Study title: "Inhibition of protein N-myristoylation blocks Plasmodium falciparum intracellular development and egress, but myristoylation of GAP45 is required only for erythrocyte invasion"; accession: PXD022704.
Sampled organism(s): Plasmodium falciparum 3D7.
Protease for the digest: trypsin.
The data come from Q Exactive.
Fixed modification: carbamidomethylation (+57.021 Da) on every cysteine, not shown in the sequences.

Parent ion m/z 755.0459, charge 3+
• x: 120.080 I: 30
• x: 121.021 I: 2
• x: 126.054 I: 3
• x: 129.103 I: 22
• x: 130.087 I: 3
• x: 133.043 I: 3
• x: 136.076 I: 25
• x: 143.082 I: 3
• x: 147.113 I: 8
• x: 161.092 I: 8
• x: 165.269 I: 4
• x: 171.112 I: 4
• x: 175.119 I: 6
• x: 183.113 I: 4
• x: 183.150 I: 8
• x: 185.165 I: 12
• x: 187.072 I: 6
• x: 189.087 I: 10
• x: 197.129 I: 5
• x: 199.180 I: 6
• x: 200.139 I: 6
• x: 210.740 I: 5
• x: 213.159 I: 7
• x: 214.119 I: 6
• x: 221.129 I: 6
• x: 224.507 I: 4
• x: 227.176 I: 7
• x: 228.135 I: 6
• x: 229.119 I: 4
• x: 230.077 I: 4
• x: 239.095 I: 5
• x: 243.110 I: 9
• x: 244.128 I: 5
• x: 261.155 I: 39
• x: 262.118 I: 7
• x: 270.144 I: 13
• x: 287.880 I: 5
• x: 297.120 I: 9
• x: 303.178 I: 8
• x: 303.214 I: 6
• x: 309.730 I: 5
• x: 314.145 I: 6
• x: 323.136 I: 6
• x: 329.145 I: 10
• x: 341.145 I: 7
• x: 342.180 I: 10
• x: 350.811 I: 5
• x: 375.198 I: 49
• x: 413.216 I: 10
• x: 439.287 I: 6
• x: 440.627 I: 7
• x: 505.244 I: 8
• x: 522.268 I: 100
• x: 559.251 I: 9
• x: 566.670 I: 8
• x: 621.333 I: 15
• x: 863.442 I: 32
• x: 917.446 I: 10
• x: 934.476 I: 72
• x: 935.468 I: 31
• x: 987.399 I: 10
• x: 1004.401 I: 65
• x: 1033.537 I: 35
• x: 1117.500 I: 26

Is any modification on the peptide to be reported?
The answer is no.

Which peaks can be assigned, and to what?
- y1, 147.11
- y2, 261.16
- y3, 375.20
- y4, 522.27
- y5, 621.33
- y7, 863.44
- y8, 934.48
- y9, 1033.54
- b2, 189.09
- b11, 1117.50
- y1-H2O, 129.10
- y1-NH3, 130.09
- y2-NH3, 244.13
- y4-NH3, 505.24
- y8-NH3, 917.45
- b3-H2O, 270.14
- b10-NH3, 987.40
- a2, 161.09
- internal-VA, 171.11
- internal-LV-CO, 185.17
- internal-IL-CO, 199.18
- internal-QV-CO, 200.14
- internal-LV, 213.16
- internal-VN, 214.12
- internal-IL, 227.18
- internal-QV, 228.14
- internal-VE, 229.12
- internal-ND, 230.08
- internal-NQ, 243.11
- internal-FN, 262.12
- internal-ANQ, 314.15
- internal-VND, 329.15
- internal-VANQ, 413.22
- Imm-F, 120.08

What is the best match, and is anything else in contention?
TSVNDSDGVEILVANQVFNNK, probability 99%